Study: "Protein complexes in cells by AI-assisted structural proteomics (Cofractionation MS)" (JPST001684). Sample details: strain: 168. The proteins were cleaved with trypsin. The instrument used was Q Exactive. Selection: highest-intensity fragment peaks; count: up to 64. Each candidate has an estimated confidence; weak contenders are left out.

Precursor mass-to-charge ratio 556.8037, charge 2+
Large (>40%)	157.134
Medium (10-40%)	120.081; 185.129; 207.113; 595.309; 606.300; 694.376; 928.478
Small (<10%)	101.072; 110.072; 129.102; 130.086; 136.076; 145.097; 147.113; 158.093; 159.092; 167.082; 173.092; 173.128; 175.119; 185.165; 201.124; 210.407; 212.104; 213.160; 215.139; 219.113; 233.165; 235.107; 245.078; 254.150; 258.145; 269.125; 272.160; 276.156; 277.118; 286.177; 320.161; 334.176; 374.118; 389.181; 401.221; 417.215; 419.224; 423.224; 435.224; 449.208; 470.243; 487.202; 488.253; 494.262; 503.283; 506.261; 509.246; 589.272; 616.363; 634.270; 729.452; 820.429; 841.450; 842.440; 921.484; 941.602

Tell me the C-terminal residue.
The residue is lysine (K).

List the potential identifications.
AISFVTAFEK
Confidence in the match: 0.99

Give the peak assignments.
147.113 (y1); 276.156 (y2); 423.224 (y3); 494.262 (y4); 595.309 (y5); 694.376 (y6); 841.450 (y7); 928.478 (y8); 185.129 (b2); 272.160 (b3); 129.102 (y1-18); 130.086 (y1-17); 258.145 (y2-18); 254.150 (b3-18); 401.221 (b4-18); 157.134 (a2); 145.097 (int TA-28); 173.092 (int TA); 173.128 (int IS-28); 201.124 (int IS); 207.113 (int SF-28); 219.113 (int AF); 235.107 (int SF); 277.118 (int FE); 320.161 (int TAF); 334.176 (int SFV); 435.224 (int SFVT); 120.081 (immonium F)